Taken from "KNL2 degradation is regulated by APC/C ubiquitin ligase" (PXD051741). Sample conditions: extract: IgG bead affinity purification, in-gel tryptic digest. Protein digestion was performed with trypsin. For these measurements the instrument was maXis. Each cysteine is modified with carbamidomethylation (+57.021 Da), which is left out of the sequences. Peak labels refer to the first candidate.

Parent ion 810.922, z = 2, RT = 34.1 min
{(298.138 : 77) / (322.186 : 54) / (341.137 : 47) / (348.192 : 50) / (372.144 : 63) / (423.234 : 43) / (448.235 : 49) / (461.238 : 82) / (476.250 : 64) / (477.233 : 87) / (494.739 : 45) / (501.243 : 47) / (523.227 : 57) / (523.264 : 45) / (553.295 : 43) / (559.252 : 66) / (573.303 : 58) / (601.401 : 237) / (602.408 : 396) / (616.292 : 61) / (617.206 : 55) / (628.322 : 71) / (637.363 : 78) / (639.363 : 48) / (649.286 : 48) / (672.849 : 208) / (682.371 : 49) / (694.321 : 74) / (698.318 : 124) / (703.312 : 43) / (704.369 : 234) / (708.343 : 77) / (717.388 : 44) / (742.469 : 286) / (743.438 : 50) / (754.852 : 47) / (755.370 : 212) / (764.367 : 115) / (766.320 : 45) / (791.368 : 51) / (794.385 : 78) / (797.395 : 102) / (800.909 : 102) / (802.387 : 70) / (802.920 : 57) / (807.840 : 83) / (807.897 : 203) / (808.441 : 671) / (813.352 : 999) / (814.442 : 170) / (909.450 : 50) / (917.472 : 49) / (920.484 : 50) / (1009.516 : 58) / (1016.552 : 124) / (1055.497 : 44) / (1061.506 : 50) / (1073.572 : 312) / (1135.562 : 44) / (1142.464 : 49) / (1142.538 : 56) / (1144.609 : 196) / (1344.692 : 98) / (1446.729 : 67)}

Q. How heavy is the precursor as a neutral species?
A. 1619.829 Da [(m/z − 1.00728) × 2].

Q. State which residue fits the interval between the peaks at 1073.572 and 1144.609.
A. The gap is 71.037, which matches alanine (A), residue mass 71.037.

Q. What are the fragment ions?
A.
704.37 y(6)
1016.55 y(9)
1073.57 y(10)
1144.61 y(11)
1344.69 y(13)
672.85 y(13)^2
348.19 b(3)
477.23 b(4)
917.47 b(9)
1446.73 b(14)
628.32 y(12)-H2O^2

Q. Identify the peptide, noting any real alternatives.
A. YIAEAGPSKPGLFDR
Posterior probability: 99%

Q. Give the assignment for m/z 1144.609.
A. m/z 1144.609 is due to y(11), that is, the last 11 residues (AGPSKPGLFDR), charge 1+.

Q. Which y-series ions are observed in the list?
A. y6, y9, y10, y11 and y13.